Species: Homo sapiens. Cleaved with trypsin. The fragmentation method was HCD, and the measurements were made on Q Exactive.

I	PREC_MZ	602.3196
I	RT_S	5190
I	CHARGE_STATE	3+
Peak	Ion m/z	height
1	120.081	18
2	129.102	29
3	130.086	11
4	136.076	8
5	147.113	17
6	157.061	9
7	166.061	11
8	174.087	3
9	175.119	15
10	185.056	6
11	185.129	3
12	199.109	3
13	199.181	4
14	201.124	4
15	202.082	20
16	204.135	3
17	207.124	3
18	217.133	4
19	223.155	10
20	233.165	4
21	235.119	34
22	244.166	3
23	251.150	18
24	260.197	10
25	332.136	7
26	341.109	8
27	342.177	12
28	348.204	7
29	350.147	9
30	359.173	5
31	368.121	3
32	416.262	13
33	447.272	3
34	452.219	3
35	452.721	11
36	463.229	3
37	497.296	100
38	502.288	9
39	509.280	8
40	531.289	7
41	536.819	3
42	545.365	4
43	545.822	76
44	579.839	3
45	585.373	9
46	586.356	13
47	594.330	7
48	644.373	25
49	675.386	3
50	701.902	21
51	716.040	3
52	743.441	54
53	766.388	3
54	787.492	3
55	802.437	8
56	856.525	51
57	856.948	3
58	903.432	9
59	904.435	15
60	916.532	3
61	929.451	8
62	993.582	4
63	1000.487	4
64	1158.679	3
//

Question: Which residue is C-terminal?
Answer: That is lysine (K).

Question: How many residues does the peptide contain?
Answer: 16 residues long.

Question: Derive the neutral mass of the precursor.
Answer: 1803.937 Da, from (m/z − 1.00728) × 3.

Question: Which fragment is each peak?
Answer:
y1-H2O	129.102
y11-H2O++	644.373
y12++	701.902
b2	202.082
imm F	120.081
y1	147.113
y1-NH3	130.086
y2	260.197
y14++	802.437
b2-NH3	185.056
y5	545.365
a2	174.087
y8	916.532
y7	787.492
y10++	579.839
y10	1158.679

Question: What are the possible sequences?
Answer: {"SNSNPFNKEELTAILK": "99%"}

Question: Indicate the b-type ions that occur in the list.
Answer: b2.

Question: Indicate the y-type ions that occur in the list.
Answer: y1, y2, y5, y7, y8, y10, y12 and y14.

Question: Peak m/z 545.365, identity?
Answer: Ion: y5. m/z: 545.365. Corresponds to the last 5 residues (TAILK), charge 1+.

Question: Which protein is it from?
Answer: Chromodomain-helicase-DNA-binding protein 2 (CHD2, O14647), residues 958 to 973.